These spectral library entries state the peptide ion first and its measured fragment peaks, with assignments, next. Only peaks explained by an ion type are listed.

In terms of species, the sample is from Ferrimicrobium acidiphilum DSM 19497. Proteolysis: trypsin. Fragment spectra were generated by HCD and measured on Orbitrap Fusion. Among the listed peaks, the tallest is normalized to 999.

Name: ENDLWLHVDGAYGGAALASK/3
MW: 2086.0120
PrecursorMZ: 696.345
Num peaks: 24
159.091 224 immonium W
226.083 100 b2-H2O
305.182 130 y3
341.109 169 b3-H2O
359.121 108 b3
419.228 162 y9++
489.304 135 y5
617.365 262 y7
640.278 120 b5-H2O
658.836 292 y14++
674.386 999 y8
715.375 214 y15++
808.419 428 y16++
837.449 416 y9
864.958 115 y17++
865.460 142 y17++ isotope
922.463 410 y18++
965.504 198 y11
1007.486 154 b8
1080.530 248 y12
1161.543 275 b10-H2O
1179.591 227 y13
1232.570 537 b11-H2O
1250.589 216 b11
ID confidence: confident, 99%

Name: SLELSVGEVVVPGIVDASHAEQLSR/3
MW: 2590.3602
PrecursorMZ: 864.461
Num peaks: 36
173.128 96 a2
201.123 142 b2
243.135 51 internal LE
286.140 94 internal VGE
312.156 45 b3-H2O
328.185 54 internal EVV
330.166 260 b3
357.212 48 internal LSVG
385.209 207 internal VGEV
443.250 65 b4
503.299 39 y4
512.273 64 b5-H2O
530.283 57 b5
553.295 45 internal PGIVDA
606.808 43 y11++
611.339 109 b6-H2O
703.374 46 y6
740.384 927 y14++
789.918 306 y15++
839.451 241 y16++
839.954 285 y16++ isotope
840.439 73 y7
888.985 182 y17++
953.508 103 y18++
954.013 143 y18++ isotope
982.020 506 y19++
998.503 109 y9
1031.552 135 y20++
1075.076 121 y21++
1075.568 177 y21++ isotope
1100.556 97 b22-NH3++
1113.539 83 y10
1131.616 48 y22++
1212.596 118 y11
1479.757 999 y14
1578.809 120 y15
ID confidence: confident, 99%